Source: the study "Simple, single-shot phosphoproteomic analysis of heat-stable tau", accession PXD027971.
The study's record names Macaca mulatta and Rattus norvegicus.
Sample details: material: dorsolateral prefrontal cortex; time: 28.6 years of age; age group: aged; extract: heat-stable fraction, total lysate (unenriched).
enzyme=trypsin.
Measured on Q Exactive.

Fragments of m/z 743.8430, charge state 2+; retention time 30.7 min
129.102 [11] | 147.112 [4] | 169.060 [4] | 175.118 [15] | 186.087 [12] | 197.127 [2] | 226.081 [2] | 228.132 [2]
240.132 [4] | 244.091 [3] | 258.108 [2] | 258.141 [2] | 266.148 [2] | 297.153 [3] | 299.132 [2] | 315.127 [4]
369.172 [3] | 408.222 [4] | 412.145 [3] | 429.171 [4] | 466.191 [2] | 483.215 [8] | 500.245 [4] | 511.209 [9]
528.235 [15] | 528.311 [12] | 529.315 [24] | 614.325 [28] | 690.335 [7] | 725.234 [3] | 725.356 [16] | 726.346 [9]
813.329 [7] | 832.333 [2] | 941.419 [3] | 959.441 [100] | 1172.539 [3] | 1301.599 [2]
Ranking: {"GQENVPGDSQQEAK": "90%"}
Elemental formula: C59H95N19O26; Intensity explained: 57%; Backbone bonds with an ion: 6 of 13; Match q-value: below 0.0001; Neutral mass: 1485.671 Da; Order not fixed by the main ion series: G1-Q2, P6-D8, S9-A13
Explained peaks:
ion	m/z
y_9	959.44
b_5	528.24
b_2	186.09
y_1-H2O	129.10
b_5-NH3	511.21
y_6	690.34
b_4	429.17
b_2-NH3	169.06
a_5	500.25
y_1	147.11
b_3	315.13
internal EN	244.09
y_9-H2O	941.42
internal VPGD	369.17
y_11	1172.54
b_4-NH3	412.15
internal QE	258.11
y_12	1301.60
internal EN-H2O	226.08
internal VP	197.13